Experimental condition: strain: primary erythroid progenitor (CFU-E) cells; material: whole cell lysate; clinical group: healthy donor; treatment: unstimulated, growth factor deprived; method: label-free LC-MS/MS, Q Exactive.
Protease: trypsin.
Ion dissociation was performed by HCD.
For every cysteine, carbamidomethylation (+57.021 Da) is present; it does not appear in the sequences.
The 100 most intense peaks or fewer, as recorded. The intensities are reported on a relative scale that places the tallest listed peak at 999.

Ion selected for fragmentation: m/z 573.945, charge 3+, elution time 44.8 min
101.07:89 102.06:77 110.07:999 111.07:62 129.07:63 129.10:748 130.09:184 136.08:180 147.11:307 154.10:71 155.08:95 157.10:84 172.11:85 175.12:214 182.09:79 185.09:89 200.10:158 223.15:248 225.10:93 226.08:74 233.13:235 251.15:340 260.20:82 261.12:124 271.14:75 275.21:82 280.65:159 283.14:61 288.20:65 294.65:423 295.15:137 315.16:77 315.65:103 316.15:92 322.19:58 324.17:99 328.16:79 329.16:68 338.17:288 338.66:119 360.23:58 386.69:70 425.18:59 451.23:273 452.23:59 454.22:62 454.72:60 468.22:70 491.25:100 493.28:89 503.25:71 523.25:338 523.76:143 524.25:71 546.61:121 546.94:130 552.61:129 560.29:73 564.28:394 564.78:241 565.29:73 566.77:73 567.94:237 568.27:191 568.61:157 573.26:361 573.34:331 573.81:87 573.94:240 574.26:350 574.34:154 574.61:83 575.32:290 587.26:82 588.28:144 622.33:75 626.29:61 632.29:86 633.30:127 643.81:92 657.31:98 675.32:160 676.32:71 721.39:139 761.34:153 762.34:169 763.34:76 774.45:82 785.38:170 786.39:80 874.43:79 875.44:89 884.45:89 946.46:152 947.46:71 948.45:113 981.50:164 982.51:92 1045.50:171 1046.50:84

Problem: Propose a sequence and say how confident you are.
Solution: HLAEHSPYYEAM[+15.9949]KK
Estimated confidence: 0.99
Close rivals: none close

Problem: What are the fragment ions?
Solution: immonium E (102.06), immonium H (110.07), immonium H iso1 (111.07), y(1)-H2O (129.10), y(1)-NH3 (130.09), immonium Y (136.08), y(1) (147.11), int. SP-CO (157.10), int. SP (185.09), a(2) (223.15), int. HS (225.10), int. PY-CO (233.13), b(2) (251.15), int. PY (261.12), y(2) (275.21), b(5)++ (294.65), b(5)++ iso1 (295.15), b(3) (322.19), b(6)++ (338.17), b(6)++ iso1 (338.66), b(7)++ (386.69), int. AEHS (425.18), b(4) (451.23), b(4) iso1 (452.23), b(8)++ (468.22), y(8)-CH4SO++ (491.25), y(4) (493.28), y(8)++ (523.25), y(8)++ iso1 (523.76), precursor-CH4SO+++ (552.61), a(5) (560.29), y(9)++ (566.77), precursor-H2O+++ (567.94), precursor-H2O+++ iso1 (568.27), precursor-H2O+++ iso2 (568.61), precursor+++ (573.94), b(5) (588.28), y(10)-H2O++ (626.29), b(6)-H2O (657.31), b(6) (675.32), b(6) iso1 (676.32), y(6)-CH4SO (721.39), y(6) (785.38), y(6) iso1 (786.39), y(7)-CH4SO (884.45), y(7) (948.45), y(8)-CH4SO (981.50), y(8)-CH4SO iso1 (982.51), y(8) (1045.50), y(8) iso1 (1046.50)

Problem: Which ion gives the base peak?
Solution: m/z 110.07 is identified as immonium H, representing the immonium ion of histidine.

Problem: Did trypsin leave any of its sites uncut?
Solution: It contains 1, located after K13.

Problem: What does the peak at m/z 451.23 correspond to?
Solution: The ion observed at m/z 451.23 is b(4). It represents the first 4 residues (HLAE), charge 1+.